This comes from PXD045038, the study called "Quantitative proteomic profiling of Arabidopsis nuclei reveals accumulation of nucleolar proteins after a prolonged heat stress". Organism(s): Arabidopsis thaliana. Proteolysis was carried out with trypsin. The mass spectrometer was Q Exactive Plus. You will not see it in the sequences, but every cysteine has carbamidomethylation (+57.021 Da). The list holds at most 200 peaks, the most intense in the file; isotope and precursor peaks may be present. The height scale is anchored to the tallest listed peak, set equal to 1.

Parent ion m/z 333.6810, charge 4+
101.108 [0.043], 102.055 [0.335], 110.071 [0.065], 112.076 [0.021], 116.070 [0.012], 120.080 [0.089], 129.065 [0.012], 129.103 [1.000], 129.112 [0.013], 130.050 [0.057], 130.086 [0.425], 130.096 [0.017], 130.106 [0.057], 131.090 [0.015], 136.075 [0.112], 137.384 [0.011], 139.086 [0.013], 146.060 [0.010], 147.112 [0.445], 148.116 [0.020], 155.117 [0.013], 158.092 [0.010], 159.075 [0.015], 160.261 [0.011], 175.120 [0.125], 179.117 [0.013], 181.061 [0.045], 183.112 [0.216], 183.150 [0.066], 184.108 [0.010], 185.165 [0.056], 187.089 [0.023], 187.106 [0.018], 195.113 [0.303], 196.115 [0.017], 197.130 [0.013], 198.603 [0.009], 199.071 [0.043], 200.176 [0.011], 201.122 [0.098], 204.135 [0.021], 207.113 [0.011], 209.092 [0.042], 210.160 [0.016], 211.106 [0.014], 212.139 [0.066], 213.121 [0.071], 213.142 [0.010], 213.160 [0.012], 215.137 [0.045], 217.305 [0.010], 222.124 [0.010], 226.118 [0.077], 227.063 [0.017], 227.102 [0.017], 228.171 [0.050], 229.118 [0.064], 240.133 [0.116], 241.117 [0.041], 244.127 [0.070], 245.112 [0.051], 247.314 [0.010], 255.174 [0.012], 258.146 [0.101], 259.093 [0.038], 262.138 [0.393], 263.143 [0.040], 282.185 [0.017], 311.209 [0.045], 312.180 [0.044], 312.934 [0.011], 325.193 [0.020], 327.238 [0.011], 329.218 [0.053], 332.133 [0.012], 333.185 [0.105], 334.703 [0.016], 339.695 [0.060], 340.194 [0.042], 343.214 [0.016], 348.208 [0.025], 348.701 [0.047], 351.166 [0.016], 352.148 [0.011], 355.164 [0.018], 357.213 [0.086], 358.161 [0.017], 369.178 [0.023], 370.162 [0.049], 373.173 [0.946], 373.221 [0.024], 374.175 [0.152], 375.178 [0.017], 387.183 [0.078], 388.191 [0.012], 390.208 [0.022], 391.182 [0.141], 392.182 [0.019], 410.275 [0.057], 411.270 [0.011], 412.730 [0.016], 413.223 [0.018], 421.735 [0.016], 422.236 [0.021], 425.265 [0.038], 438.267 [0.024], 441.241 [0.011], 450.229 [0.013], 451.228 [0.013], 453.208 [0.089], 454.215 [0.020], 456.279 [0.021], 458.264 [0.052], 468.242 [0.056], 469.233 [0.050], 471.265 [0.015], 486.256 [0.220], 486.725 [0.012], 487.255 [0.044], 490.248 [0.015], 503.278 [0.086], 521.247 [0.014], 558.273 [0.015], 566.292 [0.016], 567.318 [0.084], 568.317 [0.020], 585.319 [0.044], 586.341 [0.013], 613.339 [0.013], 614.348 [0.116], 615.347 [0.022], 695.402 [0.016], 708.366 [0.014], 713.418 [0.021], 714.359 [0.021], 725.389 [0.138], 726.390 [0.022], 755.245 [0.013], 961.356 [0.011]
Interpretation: KEEVKVEVEDK
Confidence: 99%
PTMs: none
Precursor error: -2.3 ppm
Backbone bonds with an ion: 9 of 10
Residues whose order the peaks leave open: K1-E2
Assignments: 147.112 y1, 262.138 y2, 391.182 y3, 490.248 y4, 258.146 b2, 387.183 b3, 486.256 b4, 614.348 b5, 713.418 b6, 357.213 b6^2, 421.735 b7^2, 471.265 b8^2, 129.103 y1-H2O, 130.086 y1-NH3, 244.127 y2-H2O, 245.112 y2-NH3, 373.173 y3-H2O, 187.089 y3-H2O^2, 351.166 y6-NH3^2, 240.133 b2-H2O, 241.117 b2-NH3, 369.178 b3-H2O, 370.162 b3-NH3, 468.242 b4-H2O, 469.233 b4-NH3, 695.402 b6-H2O, 348.208 b6-H2O^2, 348.701 b6-NH3^2, 412.730 b7-H2O^2, 413.223 b7-NH3^2, 101.108 a1, 200.176 internal VK-CO, 201.122 internal EV-CO, 211.106 internal EV-H2O, 228.171 internal VK, 229.118 internal EV, 259.093 internal EE, 327.238 internal VKV, 358.161 internal EEV, 456.279 internal EVKV, 102.055 imm(E), 131.090 y1-NH3 iso1, 148.116 y1 iso1, 263.143 y2 iso1, 374.175 y3-H2O iso1, 375.178 y3-H2O iso2, 392.182 y3 iso1, 487.255 b4 iso1, 615.347 b5 iso1